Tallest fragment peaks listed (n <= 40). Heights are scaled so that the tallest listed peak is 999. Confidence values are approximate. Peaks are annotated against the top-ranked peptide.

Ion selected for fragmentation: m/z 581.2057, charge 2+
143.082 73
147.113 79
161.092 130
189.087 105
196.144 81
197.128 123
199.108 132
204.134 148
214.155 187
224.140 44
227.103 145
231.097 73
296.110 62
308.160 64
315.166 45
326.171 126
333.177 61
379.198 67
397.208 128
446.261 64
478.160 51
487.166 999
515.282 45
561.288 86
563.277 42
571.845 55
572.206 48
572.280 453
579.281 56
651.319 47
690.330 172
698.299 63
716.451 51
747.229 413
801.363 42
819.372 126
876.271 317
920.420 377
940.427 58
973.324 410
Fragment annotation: y1 +K = 147.113; y2 +C[+45.9877] = 296.110; y7 = 747.229; y8 +E = 876.271; y9 +P = 973.324; y9++ = 487.166; b2 +ST = 189.087; y9-H2O++ = 478.160; a2 = 161.092; p-H2O++ = 572.206; internal TP = 199.108; internal PE = 227.103
Candidate: STPEGC[+45.9877]SSAC[+45.9877]K - secure, 99%
Modifications: methylthio (MMTS) blocking on C6 and methylthio (MMTS) blocking on C10
Elemental formula: C42H72N12O18S4
Theoretical neutral mass: 1160.3970 Da
Error: -0.2 ppm
Matched intensity: 49%
Source protein: Insulin-like growth factor 2 mRNA-binding protein 1 (Igf2bp1, O88477)
Taxon: Mus musculus
Measured neutral mass: 1160.397 Da
Cleavage: one end was not made by the enzyme
Order not shown by the fragments: S1-T2, G5-A9

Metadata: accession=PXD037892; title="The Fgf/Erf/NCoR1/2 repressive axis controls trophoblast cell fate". Sample source (organism): Mus musculus. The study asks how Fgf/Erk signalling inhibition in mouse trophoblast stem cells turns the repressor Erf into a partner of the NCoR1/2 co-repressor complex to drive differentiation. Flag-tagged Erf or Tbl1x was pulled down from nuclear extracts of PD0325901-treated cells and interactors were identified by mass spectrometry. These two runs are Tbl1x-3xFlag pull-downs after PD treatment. Recorded for this sample: strain: TSGFP trophoblast stem cell line; material: trophoblast stem cells; genotype: Tbl1x-3xFlag overexpression; treatment: PD0325901; dose: 3 µM; extract: anti-FLAG co-immunoprecipitation of nuclear extract, on-bead digest; method: Orbitrap Fusion Lumos. enzyme=trypsin. The peptide ions were fragmented by HCD.